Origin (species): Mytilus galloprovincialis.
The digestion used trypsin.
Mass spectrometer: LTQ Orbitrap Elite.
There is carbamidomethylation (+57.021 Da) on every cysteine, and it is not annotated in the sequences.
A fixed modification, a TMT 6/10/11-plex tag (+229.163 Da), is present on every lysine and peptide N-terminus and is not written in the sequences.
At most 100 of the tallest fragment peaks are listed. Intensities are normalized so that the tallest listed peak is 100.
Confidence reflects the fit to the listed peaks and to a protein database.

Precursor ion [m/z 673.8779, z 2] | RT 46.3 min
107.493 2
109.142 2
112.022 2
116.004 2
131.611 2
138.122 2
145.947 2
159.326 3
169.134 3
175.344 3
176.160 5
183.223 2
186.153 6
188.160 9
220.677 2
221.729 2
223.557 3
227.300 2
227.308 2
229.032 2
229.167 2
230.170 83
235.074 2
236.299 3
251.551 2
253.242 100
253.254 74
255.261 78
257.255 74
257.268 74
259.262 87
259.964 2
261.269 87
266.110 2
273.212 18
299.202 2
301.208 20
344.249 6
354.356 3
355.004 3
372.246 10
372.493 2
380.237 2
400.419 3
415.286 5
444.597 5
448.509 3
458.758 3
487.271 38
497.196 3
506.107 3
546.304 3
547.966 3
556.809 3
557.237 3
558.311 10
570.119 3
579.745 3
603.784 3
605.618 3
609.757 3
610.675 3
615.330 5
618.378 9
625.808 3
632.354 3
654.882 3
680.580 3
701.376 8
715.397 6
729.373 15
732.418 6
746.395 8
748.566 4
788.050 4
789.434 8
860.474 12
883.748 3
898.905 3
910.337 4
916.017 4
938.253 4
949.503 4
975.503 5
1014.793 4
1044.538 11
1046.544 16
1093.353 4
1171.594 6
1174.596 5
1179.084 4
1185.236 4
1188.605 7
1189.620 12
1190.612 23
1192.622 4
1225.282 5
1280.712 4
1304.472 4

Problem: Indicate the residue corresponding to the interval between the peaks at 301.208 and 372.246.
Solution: Gap of 71.038 observed, consistent with residue mass 71.037 for alanine (A).

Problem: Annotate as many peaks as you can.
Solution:
* 618.378 = y3 +KNQ
* 732.418 = y4 +N
* 789.434 = y5 +G
* 860.474 = y6 +A
* 975.503 = y7 +D
* 1046.544 = y8 +A
* 301.208 = b1 +A
* 372.246 = b2 +A
* 487.271 = b3 +D
* 558.311 = b4 +A
* 615.330 = b5 +G
* 729.373 = b6 +N
* 715.397 = y4-NH3
* 273.212 = a1
* 344.249 = a2
* 701.376 = a6
* 230.170 = cleaved tag

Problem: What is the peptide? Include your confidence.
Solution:
  AADAGNKNQ | high